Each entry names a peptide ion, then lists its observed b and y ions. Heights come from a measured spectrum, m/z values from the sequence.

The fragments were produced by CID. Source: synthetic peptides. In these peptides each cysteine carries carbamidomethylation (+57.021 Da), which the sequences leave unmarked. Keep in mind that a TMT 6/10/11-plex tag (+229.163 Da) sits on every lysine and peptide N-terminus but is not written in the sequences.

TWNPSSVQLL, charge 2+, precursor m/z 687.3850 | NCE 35
245.19 [25] [y2]
373.24 [37] [y3]
472.31 [25] [y4]
517.30 [25] [b2]
631.34 [100] [b3]
743.43 [50] [y7]
815.42 [12] [b5]
902.46 [50] [b6]
1001.53 [100] [b7]
1129.58 [62] [b8]

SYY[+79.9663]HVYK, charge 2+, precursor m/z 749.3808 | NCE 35
317.20 [16] [b1]
376.28 [82] [y1]
430.68 [7] [b4^2]
480.27 [12] [b2]
509.75 [5] [y5^2]
539.34 [100] [y2]
561.75 [5] [b6^2]
638.41 [36] [y3]
723.30 [36] [b3]
775.47 [35] [y4]
860.35 [33] [b4]
959.42 [31] [b5]
1018.50 [18] [y5]
1122.49 [48] [b6]
1181.56 [29] [y6]

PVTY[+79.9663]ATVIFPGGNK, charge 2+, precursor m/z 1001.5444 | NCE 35
376.28 [10] [y1]
426.29 [8] [b2]
490.32 [2] [y2]
527.34 [5] [b3]
547.34 [4] [y3]
604.36 [6] [y4]
701.41 [71] [y5]
770.37 [5] [b4]
841.41 [8] [b5]
848.48 [50] [y6]
942.45 [8] [b6]
961.57 [100] [y7]
1041.52 [15] [b7]
1060.64 [8] [y8]
1154.61 [43] [b8]
1161.68 [7] [y9]
1232.72 [6] [y10]
1301.67 [26] [b9]
1475.75 [2] [y11]
1576.80 [5] [y12]
1626.81 [1] [b13]
1675.87 [1] [y13]